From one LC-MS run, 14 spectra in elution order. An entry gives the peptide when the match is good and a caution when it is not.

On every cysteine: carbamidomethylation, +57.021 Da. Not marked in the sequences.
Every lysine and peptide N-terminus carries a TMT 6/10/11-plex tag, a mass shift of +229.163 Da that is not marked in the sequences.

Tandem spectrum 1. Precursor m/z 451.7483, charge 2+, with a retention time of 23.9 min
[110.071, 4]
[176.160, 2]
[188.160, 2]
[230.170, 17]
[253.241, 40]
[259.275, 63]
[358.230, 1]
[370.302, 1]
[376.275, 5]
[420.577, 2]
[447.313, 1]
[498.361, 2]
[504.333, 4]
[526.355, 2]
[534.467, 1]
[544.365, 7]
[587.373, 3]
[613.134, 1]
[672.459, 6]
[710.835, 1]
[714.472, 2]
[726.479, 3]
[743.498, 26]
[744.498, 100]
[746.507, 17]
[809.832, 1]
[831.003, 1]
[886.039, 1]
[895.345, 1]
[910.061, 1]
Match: no reliable match

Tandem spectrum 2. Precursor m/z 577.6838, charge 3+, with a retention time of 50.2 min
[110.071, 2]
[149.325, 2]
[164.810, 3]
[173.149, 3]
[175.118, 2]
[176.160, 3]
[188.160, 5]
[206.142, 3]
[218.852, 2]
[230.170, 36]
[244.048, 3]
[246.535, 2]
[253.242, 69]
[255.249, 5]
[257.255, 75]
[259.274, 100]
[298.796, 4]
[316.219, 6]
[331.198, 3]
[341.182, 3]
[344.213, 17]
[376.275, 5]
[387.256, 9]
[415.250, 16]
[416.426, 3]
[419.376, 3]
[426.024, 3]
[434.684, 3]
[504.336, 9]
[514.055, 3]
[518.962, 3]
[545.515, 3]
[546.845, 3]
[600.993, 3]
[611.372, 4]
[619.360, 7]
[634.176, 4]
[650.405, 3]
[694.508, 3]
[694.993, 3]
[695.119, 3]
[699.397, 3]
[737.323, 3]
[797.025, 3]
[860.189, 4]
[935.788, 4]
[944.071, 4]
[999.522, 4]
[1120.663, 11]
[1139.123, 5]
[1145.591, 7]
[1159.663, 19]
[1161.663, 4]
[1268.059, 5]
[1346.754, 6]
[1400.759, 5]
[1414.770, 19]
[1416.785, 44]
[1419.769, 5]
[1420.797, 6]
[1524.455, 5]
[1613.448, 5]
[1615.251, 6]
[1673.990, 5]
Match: NAPVGSKDQK
Confidence: 0.90
Modifications: only the fixed ones
Calculated monoisotopic mass: 1730.0295 Da
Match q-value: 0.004
Fragment assignments: 376.275 = y1+; 504.336 = y2+; 619.360 = y3+; 1120.663 = y6+; 344.213 = b1+; 415.250 = b2+; 611.372 = b4+; 316.219 = a1+; 387.256 = a2+; 230.170 = whole tag

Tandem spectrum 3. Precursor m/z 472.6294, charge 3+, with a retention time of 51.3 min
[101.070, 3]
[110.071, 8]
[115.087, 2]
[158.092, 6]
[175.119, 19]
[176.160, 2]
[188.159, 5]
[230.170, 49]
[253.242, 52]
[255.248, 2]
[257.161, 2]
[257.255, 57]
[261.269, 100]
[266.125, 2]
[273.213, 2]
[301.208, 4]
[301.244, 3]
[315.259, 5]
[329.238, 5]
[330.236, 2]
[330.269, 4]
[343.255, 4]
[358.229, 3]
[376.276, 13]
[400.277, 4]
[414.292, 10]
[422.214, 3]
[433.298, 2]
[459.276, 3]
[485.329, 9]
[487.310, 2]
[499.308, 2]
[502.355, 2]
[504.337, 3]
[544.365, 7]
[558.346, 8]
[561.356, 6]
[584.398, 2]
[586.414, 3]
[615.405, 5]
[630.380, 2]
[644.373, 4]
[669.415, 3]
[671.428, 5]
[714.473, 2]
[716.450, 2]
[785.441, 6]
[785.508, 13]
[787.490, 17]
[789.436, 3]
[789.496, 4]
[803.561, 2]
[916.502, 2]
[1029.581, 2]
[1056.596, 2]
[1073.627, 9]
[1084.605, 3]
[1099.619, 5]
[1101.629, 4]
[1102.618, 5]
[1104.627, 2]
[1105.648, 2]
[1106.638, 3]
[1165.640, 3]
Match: IAAQGDKVR
Confidence: 0.65
Fragment assignments: 175.119 = y1+; 1073.627 = y8+; 343.255 = b1+; 414.292 = b2+; 485.329 = b3+; 785.441 = b6+; 158.092 = y1-NH3+; 257.161 = y2-NH3+; 1056.596 = y8-NH3+; 315.259 = a1+; 101.070 = Imm-Q; 230.170 = whole tag

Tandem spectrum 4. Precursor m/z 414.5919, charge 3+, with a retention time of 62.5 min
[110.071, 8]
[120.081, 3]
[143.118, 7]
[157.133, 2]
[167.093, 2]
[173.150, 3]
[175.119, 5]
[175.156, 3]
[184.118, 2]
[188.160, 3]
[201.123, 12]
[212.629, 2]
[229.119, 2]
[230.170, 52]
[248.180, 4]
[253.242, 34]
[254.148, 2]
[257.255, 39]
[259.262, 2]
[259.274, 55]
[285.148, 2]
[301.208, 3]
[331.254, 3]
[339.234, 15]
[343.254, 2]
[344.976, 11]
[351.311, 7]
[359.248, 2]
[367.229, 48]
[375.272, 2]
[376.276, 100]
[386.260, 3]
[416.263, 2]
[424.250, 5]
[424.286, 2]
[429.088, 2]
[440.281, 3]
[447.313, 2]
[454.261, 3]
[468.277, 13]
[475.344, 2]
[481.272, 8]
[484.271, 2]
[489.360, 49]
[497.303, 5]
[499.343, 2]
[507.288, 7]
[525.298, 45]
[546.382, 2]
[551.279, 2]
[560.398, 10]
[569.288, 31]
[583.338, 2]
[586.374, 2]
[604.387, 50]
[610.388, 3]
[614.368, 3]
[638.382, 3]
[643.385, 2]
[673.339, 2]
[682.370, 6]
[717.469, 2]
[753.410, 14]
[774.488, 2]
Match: HTGIDIK
Confidence: 0.90
Modifications: only the fixed ones
Calculated monoisotopic mass: 1240.7545 Da
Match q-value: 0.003
Fragment assignments: 376.276 = y1+; 489.360 = y2+; 604.387 = y3+; 717.469 = y4+; 774.488 = y5+; 367.229 = b1+; 184.118 = b1++; 468.277 = b2+; 525.298 = b3+; 638.382 = b4+; 753.410 = b5+; 359.248 = y1-NH3+; 586.374 = y3-H2O+; 507.288 = b3-H2O+; 254.148 = b3-H2O++; 339.234 = a1+; 440.281 = a2+; 497.303 = a3+; 610.388 = a4+; 201.123 = internal-ID-CO; 229.119 = internal-ID; 110.071 = Imm-H; 230.170 = whole tag

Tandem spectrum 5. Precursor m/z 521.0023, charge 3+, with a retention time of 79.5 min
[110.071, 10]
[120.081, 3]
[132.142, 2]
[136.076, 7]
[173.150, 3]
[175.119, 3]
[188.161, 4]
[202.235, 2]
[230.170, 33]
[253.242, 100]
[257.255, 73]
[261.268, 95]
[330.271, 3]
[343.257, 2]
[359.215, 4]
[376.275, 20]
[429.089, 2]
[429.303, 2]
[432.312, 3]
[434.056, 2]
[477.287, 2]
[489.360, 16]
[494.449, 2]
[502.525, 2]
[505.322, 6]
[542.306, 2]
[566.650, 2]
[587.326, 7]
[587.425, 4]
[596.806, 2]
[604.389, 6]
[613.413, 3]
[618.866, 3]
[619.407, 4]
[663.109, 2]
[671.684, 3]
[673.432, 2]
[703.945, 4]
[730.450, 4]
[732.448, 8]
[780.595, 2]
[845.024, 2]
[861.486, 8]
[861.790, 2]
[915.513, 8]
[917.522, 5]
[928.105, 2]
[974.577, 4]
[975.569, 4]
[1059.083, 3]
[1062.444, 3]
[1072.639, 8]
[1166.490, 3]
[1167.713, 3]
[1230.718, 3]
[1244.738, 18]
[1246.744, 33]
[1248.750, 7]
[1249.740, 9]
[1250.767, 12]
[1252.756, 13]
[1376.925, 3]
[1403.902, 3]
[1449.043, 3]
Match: KLEQDLK
Confidence: 0.45
Other possibilities: KIEQDLK - 0.45
Fragment assignments under the best match: 376.275 = y1+; 489.360 = y2+; 604.389 = y3+; 732.448 = y4+; 861.486 = y5+; 974.577 = y6+; 587.425 = b1+; 1072.639 = b5+; 1167.713 = b6-H2O+; 230.170 = whole tag

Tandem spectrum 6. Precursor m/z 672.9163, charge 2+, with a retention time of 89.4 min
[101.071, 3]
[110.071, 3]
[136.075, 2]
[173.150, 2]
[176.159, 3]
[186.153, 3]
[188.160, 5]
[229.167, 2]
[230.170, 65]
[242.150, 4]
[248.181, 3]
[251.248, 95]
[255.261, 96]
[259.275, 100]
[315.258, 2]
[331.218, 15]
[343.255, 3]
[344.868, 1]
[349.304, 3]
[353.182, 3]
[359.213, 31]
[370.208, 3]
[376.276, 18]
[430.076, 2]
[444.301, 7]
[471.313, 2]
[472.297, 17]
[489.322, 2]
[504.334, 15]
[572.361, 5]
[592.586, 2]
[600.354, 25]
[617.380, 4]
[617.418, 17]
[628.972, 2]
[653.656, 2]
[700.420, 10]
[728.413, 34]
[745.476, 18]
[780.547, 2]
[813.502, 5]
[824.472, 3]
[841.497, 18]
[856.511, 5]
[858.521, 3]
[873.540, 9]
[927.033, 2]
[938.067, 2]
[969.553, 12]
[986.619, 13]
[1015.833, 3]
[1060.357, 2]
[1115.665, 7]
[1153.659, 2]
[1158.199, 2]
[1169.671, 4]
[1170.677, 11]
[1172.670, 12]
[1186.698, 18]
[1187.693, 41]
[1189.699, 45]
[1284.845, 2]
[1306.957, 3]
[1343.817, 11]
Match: EIQQLQK
Confidence: 0.85
Modifications: only the fixed ones
Calculated monoisotopic mass: 1343.8178 Da
Fragment assignments: 376.276 = y1+; 504.334 = y2+; 617.418 = y3+; 745.476 = y4+; 873.540 = y5+; 986.619 = y6+; 359.213 = b1+; 472.297 = b2+; 600.354 = b3+; 728.413 = b4+; 841.497 = b5+; 969.553 = b6+; 856.511 = y5-NH3+; 824.472 = b5-NH3+; 331.218 = a1+; 444.301 = a2+; 572.361 = a3+; 700.420 = a4+; 813.502 = a5+; 370.208 = internal-IQQ; 101.071 = Imm-Q; 230.170 = whole tag

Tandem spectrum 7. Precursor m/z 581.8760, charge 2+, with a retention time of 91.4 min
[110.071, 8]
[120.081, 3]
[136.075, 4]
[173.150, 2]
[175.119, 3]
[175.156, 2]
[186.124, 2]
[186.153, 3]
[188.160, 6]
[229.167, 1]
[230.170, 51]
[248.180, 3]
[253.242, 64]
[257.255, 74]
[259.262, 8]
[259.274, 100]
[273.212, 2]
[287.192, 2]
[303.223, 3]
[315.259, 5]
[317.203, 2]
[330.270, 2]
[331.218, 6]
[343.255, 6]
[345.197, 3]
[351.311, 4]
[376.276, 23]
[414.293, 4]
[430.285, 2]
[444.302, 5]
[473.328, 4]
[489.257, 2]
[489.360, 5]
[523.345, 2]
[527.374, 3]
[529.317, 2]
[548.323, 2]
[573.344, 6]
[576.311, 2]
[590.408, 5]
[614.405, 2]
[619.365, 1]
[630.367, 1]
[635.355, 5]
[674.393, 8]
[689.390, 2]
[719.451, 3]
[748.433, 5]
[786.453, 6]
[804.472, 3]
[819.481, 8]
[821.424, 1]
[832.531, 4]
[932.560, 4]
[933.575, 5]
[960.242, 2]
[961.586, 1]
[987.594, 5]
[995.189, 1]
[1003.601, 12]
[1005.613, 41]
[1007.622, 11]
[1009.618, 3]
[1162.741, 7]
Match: no reliable match

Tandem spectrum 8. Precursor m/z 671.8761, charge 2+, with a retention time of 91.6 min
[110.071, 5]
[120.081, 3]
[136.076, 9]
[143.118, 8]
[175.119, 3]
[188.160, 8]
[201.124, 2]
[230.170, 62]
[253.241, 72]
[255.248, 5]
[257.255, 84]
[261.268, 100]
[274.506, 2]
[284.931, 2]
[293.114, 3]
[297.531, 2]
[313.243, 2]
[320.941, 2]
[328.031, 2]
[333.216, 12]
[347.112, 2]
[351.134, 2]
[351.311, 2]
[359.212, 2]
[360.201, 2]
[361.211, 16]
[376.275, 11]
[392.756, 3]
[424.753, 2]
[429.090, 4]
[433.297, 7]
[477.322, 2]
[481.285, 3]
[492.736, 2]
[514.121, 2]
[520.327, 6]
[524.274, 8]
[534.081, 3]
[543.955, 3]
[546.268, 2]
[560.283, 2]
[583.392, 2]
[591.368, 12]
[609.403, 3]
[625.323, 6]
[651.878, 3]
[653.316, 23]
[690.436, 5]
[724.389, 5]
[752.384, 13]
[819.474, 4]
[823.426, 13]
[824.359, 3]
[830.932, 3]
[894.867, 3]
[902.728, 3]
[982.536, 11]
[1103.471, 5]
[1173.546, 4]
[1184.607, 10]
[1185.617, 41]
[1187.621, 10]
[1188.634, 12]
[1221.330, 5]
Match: MYEVASGK
Confidence: 0.98
Modifications: only the fixed ones
Calculated monoisotopic mass: 1341.7368 Da
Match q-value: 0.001
Fragment assignments: 376.275 = y1+; 433.297 = y2+; 520.327 = y3+; 591.368 = y4+; 690.436 = y5+; 819.474 = y6+; 982.536 = y7+; 361.211 = b1+; 524.274 = b2+; 653.316 = b3+; 752.384 = b4+; 823.426 = b5+; 333.216 = a1+; 625.323 = a3+; 724.389 = a4+; 136.076 = Imm-Y; 230.170 = whole tag

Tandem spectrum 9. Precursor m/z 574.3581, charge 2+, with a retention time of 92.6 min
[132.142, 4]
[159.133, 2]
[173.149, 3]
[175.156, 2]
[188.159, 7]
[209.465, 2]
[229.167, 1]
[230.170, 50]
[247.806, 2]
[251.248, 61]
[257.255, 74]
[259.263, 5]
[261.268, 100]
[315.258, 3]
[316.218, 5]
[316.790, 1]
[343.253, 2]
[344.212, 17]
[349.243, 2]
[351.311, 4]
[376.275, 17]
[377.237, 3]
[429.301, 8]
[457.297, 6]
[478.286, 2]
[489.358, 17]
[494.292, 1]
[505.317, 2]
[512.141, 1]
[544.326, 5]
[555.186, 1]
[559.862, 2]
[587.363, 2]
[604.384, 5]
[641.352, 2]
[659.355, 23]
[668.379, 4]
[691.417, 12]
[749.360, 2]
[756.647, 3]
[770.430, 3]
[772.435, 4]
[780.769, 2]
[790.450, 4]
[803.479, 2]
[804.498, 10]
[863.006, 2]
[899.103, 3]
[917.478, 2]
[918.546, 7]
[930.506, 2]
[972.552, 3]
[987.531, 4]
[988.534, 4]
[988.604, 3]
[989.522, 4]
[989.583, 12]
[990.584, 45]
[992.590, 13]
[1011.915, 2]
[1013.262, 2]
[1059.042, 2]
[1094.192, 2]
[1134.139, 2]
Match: unidentified

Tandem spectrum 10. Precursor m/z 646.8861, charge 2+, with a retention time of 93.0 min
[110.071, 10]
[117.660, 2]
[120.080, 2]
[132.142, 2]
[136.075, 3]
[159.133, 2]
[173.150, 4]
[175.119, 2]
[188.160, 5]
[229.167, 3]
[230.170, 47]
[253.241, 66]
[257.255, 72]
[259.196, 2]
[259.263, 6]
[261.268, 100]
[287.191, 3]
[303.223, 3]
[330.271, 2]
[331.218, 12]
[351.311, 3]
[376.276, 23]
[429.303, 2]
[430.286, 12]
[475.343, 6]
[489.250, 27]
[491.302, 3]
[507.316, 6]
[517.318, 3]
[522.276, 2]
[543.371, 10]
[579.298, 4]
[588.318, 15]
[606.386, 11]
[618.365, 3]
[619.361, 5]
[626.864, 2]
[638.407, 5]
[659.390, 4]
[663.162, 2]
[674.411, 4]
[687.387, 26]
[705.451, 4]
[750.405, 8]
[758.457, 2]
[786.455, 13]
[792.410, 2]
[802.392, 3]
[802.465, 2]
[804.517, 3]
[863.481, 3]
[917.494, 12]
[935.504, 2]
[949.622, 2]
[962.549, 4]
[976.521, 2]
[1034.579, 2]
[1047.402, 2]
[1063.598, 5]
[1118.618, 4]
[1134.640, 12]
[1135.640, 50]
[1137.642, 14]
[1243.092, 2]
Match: TVLMQDK
Confidence: 0.80
Fragment assignments: 376.276 = y1+; 491.302 = y2+; 619.361 = y3+; 750.405 = y4+; 863.481 = y5+; 962.549 = y6+; 331.218 = b1+; 430.286 = b2+; 543.371 = b3+; 674.411 = b4+; 802.465 = b5+; 917.494 = b6+; 303.223 = a1+; 230.170 = whole tag

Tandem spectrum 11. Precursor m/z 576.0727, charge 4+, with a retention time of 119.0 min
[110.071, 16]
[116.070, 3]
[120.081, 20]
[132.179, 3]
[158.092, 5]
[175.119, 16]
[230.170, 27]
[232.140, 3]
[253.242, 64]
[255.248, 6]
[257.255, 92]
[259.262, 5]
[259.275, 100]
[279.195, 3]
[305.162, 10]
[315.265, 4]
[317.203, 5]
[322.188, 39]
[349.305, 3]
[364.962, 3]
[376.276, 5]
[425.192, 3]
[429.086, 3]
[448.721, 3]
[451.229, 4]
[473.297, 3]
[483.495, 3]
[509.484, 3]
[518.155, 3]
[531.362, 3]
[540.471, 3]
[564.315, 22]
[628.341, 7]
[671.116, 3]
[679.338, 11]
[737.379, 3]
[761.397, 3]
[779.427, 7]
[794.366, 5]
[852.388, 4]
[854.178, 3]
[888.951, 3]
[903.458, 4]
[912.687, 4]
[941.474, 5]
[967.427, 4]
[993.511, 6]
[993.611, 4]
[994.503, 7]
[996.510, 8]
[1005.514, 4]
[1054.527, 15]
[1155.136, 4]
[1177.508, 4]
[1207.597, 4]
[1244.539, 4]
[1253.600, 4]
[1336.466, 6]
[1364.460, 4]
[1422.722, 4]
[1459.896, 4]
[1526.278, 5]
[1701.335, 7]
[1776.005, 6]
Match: SKFDVDKDDIEFR
Confidence: 0.99
Modifications: only the fixed ones
Calculated monoisotopic mass: 2300.2621 Da
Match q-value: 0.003
Fragment assignments: 175.119 = y1+; 322.188 = y2+; 451.229 = y3+; 564.315 = y4+; 679.338 = y5+; 794.366 = y6+; 317.203 = b1+; 158.092 = y1-NH3+; 305.162 = y2-NH3+; 120.081 = Imm-F; 230.170 = whole tag

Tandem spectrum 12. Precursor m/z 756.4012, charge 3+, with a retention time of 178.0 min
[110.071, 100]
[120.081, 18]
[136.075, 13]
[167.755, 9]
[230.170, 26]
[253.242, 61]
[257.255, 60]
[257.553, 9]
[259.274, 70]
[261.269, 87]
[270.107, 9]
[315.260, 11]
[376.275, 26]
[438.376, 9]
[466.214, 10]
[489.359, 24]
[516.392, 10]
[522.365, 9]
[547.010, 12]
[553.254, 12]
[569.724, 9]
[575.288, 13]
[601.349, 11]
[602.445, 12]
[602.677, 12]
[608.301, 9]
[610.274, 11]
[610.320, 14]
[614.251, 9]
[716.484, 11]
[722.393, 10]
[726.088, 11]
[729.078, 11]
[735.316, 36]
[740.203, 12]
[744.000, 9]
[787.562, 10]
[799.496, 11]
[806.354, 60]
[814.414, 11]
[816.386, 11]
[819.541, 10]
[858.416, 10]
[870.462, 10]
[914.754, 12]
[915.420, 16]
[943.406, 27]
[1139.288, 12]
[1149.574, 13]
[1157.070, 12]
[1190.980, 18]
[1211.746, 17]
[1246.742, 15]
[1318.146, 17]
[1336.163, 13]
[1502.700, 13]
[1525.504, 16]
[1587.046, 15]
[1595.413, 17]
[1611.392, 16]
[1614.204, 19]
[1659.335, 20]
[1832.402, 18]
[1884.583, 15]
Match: no reliable match

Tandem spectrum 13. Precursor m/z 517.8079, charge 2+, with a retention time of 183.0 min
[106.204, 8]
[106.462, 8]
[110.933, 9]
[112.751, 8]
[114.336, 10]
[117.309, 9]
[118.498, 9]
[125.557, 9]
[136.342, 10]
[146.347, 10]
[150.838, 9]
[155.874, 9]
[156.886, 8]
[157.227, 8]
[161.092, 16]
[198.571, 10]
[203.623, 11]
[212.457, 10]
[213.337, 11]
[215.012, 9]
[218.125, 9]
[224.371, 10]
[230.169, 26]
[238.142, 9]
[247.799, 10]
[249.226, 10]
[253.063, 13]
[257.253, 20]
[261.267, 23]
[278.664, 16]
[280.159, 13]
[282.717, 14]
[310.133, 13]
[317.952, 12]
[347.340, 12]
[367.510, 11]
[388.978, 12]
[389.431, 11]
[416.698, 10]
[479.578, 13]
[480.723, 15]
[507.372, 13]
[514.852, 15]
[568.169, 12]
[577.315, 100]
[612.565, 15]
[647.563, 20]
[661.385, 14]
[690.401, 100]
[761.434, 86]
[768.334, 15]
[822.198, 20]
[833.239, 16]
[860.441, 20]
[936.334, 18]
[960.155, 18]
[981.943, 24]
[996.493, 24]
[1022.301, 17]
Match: AFELALAA
Confidence: 0.30
Fragment assignments: 161.092 = y2+; 577.315 = b3+; 690.401 = b4+; 761.434 = b5+; 230.169 = whole tag

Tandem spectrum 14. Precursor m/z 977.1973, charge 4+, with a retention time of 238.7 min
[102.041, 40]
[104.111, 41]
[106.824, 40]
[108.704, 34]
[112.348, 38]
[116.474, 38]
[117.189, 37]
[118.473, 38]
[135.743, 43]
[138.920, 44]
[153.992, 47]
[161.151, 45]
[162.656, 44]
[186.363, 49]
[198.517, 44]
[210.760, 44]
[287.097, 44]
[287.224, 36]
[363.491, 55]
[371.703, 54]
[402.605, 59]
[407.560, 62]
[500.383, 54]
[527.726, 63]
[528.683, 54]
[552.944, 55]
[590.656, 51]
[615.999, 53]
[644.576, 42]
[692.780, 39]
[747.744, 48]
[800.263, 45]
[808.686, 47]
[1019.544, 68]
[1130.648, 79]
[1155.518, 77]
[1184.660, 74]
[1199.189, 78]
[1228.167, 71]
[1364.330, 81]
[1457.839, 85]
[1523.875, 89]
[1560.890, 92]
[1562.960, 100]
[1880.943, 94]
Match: unknown

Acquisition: The biological material was derived from Mytilus galloprovincialis. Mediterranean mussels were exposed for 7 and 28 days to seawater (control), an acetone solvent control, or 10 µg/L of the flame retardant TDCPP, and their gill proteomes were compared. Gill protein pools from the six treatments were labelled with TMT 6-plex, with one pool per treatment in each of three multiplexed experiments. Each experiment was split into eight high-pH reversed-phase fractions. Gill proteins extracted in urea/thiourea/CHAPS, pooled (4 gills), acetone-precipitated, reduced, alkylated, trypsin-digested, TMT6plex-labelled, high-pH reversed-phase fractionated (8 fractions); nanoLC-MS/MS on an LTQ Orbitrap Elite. The sample: run type: fraction series; material: gills; mixed conditions: control, solvent control (acetone) and TDCPP 10 µg/L at 7 and 28 days; extract: high pH reversed-phase peptide fraction; fraction: fraction 5. Digestion of the proteins employed trypsin. Data acquired on LTQ Orbitrap Elite.